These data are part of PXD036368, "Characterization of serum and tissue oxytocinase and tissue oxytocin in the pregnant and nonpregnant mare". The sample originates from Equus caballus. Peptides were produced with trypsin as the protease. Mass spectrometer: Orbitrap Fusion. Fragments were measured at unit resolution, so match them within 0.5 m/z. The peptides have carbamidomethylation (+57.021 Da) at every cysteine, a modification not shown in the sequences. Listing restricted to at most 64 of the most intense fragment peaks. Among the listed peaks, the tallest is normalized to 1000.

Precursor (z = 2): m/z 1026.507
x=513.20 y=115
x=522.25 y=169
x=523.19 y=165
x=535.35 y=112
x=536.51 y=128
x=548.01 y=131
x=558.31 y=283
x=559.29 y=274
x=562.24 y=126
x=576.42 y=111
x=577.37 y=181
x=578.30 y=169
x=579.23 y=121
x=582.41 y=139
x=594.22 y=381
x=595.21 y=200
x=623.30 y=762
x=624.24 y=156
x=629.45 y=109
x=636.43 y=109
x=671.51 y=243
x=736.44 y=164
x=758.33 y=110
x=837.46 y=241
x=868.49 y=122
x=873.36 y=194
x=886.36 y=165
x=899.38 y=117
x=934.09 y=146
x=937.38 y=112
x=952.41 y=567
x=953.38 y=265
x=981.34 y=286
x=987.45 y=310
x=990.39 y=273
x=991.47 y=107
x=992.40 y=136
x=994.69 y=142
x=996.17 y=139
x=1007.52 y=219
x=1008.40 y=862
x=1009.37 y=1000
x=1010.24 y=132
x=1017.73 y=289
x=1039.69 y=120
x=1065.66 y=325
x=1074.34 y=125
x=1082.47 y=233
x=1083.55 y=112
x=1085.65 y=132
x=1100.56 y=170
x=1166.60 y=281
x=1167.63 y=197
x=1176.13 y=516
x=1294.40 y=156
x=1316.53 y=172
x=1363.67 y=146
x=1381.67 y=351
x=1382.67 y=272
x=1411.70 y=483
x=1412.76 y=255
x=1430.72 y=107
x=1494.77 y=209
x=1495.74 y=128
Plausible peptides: {"DAEEIISQTIDTITDM[Oxidation]IK": "99%"}
Elemental formula: C86H146N20O35S
Protein: Collagen alpha-1(VI) chain (COL6A1, A0A3Q2KM06)
Residues whose order the peaks leave open: D1-I5, D15-K18
Peak assignments: y4 at 522.25, y5 at 623.30, y6 at 736.44, y7 at 837.46, y8 at 952.41, y9 at 1065.66, y10 at 1166.60, y12 at 1381.67, y13 at 1494.77, b5 at 558.31, b7 at 758.33, b8 at 886.36, b9 at 987.45, b10 at 1100.56, b12 at 1316.53, y12-H2O at 1363.67, b8-H2O at 868.49, b10-H2O at 1082.47, b13-H2O at 1411.70, precursor-H2O 2+ at 1017.73, y5 13C at 624.24, y8 13C at 953.38, y10 13C at 1167.63, y12 13C at 1382.67, b13-H2O 13C at 1412.76, y13 13C at 1495.74